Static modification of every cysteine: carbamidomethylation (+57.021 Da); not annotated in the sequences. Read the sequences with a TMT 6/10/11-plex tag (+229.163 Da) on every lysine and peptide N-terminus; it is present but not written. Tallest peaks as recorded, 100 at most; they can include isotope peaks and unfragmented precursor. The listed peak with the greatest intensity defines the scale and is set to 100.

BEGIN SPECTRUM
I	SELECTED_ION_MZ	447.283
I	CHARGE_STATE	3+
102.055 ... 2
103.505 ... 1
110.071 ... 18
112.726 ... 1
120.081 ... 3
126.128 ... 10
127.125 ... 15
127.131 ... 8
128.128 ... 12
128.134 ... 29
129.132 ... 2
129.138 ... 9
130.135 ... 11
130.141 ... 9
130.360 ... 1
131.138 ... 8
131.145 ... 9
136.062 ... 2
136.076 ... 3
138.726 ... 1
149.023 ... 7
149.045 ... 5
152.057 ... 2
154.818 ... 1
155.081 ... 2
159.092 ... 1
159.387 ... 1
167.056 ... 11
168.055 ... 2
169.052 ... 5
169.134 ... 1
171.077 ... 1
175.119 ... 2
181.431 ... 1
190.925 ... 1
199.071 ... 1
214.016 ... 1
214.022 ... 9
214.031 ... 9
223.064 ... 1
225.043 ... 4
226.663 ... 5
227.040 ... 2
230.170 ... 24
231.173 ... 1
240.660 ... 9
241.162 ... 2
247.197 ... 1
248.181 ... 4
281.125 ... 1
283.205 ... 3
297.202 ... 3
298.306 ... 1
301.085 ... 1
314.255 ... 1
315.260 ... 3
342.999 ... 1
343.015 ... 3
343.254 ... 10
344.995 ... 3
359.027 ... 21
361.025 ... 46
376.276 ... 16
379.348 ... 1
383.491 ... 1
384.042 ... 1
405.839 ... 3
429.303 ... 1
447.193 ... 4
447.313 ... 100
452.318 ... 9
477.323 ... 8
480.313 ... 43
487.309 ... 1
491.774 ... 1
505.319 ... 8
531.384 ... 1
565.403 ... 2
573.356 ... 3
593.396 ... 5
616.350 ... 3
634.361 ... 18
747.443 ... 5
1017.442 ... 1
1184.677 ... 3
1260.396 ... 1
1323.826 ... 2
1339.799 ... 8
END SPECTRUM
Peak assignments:
mz,ion
376.28,y1 +K
505.32,y2 +E
634.36,y3 +E
747.44,y4 +I
343.25,b1 +L
480.31,b2 +H
240.66,b2^2+
593.40,b3 +L
297.20,b3^2+
487.31,y2-H2O
616.35,y3-H2O
315.26,a1
452.32,a2
565.40,a3
102.06,Imm-E
110.07,Imm-H
230.17,intact tag
126.13,reporter
127.13,reporter
127.13,reporter
128.13,reporter
128.13,reporter
129.13,reporter
129.14,reporter
130.14,reporter
130.14,reporter
131.14,reporter
131.15,reporter
231.17,intact tag isotope
241.16,b2^2+ isotope
Match: LHLIEEK
Certainty: 0.45
Next best: LHILEEK, 0.45; IHLLEEK, 0.10
The sequence fits with Ile and with Leu.
Precursor neutral mass: 1338.827 Da

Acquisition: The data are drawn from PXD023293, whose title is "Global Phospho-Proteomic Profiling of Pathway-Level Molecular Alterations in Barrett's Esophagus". The sample comes from Homo sapiens. Sample conditions: material: esophageal biopsy; multiplexed: Barrett's esophagus, paired adjacent normal and non-Barrett's control biopsies. The protease used was trypsin. Note that the instrument was Q Exactive HF-X. The peak lists were processed by MaxQuant, which moves fragments of known charge to their 1+ m/z.